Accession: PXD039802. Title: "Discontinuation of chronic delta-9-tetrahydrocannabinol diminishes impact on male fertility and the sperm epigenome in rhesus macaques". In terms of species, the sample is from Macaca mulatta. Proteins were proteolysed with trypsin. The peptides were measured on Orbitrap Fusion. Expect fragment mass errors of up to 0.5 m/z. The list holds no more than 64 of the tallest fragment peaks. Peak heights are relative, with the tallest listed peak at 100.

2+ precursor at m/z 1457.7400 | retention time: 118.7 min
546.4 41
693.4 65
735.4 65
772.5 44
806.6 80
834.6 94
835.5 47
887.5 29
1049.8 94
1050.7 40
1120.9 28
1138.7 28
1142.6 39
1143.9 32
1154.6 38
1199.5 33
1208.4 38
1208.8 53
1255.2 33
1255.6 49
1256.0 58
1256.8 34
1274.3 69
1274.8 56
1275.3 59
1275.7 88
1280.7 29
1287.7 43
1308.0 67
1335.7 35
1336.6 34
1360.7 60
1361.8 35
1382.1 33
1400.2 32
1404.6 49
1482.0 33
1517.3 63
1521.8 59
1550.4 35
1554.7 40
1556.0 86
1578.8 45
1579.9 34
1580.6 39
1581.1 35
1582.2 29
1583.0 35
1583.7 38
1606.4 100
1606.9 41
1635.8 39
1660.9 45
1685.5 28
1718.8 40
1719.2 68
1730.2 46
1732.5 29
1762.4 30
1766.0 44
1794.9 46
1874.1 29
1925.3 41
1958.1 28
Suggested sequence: (+304.21)-QLFIGGEAC(+57.02)LWGEYVDATNLTPR (secure, 99%)
Modified residues: a TMTpro tag on the N-terminus and carbamidomethylation on C9 | Calculated monoisotopic mass: 2913.4656 Da | Precursor mass error: -0.0 ppm | Share of listed intensity explained: 22% | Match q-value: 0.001 | Neutral mass: 2913.465 Da | Order taken from the database: Q1-L2, G5-E7, G12-E13, Y14-V15, A17-R23
Ions assigned: 772.5 (y7), 887.5 (y8), 1335.7 (y12), 1521.8 (y13), 1794.9 (y15), 546.4 (b2), 693.4 (b3), 806.6 (b4), 1049.8 (b7), 1120.9 (b8), 1280.7 (b9), 1766.0 (b13), 1050.7 (b7 13C), 1336.6 (y12 13C)